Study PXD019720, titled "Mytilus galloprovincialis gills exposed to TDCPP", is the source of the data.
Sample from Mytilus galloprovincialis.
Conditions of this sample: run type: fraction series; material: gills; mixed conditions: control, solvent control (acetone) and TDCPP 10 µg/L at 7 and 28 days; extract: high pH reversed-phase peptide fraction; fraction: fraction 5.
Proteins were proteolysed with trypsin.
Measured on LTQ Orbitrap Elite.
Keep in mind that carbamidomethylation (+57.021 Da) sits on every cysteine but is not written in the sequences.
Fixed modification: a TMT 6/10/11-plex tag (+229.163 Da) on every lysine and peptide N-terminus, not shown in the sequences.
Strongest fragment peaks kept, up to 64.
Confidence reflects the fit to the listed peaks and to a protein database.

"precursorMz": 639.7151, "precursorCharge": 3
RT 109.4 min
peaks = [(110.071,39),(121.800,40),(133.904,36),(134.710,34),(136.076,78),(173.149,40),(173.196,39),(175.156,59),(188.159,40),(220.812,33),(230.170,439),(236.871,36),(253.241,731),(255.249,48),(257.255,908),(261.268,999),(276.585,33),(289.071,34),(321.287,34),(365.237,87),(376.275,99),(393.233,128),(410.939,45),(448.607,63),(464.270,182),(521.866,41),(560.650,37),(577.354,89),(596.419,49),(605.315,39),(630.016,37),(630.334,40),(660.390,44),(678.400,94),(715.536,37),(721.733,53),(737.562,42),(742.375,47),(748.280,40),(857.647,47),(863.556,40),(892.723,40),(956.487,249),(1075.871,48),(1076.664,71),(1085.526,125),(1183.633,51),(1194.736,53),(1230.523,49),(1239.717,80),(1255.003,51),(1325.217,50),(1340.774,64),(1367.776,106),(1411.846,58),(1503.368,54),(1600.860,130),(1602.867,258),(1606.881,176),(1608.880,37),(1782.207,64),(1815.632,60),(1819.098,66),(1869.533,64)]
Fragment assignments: {"376.275": "y(1) +K", "1076.664": "y(5)", "1239.717": "y(6) +Y", "1340.774": "y(7) +T", "393.233": "b(1) +Y", "464.270": "b(2) +A", "577.354": "b(3) +L", "678.400": "b(4) +T", "956.487": "b(6) +YD", "1085.526": "b(7) +E", "660.390": "b(4)-H2O", "365.237": "a(1)", "136.076": "Y immonium", "230.170": "cleaved tag"}
Putative peptide: YALTYDEVKK (99%)
Mods: only the fixed ones; Molecular formula: C81[13C]12H148N15[15N]3O24; Intensity explained: 26%; Cleavages seen: 8 of 9; Observed mass: 1916.123 Da